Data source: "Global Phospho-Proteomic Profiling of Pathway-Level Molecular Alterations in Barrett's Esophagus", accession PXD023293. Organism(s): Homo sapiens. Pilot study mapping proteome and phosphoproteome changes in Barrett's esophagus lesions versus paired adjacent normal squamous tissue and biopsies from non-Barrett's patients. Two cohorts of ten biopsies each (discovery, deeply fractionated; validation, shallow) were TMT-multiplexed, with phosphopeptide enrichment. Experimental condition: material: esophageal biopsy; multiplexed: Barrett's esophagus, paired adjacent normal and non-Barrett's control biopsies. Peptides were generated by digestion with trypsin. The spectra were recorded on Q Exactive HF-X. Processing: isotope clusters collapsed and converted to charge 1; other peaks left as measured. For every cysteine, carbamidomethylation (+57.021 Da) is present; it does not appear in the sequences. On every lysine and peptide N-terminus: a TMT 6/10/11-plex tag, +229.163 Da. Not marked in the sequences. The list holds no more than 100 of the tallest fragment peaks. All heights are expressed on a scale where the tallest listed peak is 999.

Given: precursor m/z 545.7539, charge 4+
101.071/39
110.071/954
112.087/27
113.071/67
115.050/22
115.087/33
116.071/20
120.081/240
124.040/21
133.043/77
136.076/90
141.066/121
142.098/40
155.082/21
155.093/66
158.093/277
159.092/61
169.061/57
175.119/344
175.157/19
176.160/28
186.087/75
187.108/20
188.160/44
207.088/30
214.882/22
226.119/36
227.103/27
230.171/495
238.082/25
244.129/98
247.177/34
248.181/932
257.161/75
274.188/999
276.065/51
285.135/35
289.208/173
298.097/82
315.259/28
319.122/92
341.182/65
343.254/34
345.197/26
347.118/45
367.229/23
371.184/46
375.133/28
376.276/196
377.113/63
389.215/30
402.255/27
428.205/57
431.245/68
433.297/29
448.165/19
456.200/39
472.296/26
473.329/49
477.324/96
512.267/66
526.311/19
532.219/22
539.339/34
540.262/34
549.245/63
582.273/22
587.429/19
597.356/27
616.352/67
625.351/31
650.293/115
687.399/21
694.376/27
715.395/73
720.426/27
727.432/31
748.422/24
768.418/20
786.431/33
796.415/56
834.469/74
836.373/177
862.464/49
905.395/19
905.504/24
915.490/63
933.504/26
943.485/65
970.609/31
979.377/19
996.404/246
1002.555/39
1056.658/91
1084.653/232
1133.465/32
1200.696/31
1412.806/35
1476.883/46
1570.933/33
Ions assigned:
* 175.119 = y1 +R
* 274.188 = y2 +V
* 389.215 = y3 +D
* 549.245 = y4 +C
* 650.293 = y5 +T
* 836.373 = y6 +W
* 996.404 = y7 +C
* 1133.465 = y8 +H
* 786.431 = b6
* 158.093 = y1-NH3
* 257.161 = y2-NH3
* 532.219 = y4-NH3
* 979.377 = y7-NH3
* 512.267 = b3-NH3
* 768.418 = b6-H2O
* 115.050 = GG internal
* 186.087 = AN internal
* 276.065 = CD internal
* 285.135 = FH internal
* 298.097 = HC internal
* 319.122 = CW-CO internal
* 347.118 = CW internal
* 375.133 = CDV internal
* 377.113 = TCD internal
* 448.165 = CWT internal
* 110.071 = H immonium
* 112.087 = R-NH3 immonium
* 120.081 = F immonium
* 133.043 = C(cam) immonium
* 159.092 = W immonium
* 230.171 = intact tag
Putative peptide: NANSLGGGFHCWTCDVR
Match confidence: 99%
Mods: only the fixed ones
Elemental formula: C89[13C]4H139N28[15N]O28S2
Cleavages seen: 9 of 16
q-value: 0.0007
Protein match: Glycine amidinotransferase, mitochondrial (GATM, P50440)
Residues: 397-413
Order not shown by the fragments: N1-G6, G7-F9